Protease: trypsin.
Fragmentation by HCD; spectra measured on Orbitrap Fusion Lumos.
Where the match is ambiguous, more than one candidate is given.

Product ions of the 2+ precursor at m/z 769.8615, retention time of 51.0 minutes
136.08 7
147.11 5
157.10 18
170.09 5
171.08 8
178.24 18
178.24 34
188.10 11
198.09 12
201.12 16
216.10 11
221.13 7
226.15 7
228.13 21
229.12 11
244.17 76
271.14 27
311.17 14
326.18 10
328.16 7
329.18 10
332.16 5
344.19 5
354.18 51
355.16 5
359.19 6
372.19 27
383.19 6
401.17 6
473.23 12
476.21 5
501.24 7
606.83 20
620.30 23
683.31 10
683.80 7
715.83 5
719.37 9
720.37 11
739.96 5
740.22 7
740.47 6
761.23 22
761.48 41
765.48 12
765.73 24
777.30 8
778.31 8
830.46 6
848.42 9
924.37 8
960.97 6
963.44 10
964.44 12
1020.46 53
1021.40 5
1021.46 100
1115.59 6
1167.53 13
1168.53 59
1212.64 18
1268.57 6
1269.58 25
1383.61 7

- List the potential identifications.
  - [Carbamyl]-LNTFGDEVFNDPK - fairly confident, 90%

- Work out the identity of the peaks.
  147.11 y1+ | 157.10 b1+ | 226.15 y2-H2O+ | 244.17 y2+ | 271.14 b2+ | 344.19 a3+ | 354.18 b3-H2O+ | 355.16 b3-NH3+ | 359.19 y3+ | 372.19 b3+ | 401.17 internal-GDEV | 473.23 y4+ | 476.21 internal-VFND | 501.24 b4-H2O+ | 620.30 y5+ | 719.37 y6+ | 848.42 y7+ | 963.44 y8+ | 964.44 y8+ M+1 | 1020.46 y9+ | 1167.53 y10+ | 1268.57 y11+

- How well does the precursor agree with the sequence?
  Against the calculated m/z of 769.8597, the error is +2.3 ppm.

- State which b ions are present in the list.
  b1, b2 and b3.

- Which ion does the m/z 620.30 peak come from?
  For m/z 620.30, the assignment is y5+: the last 5 residues (FNDPK), charge 1+.

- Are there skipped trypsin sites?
  It has none.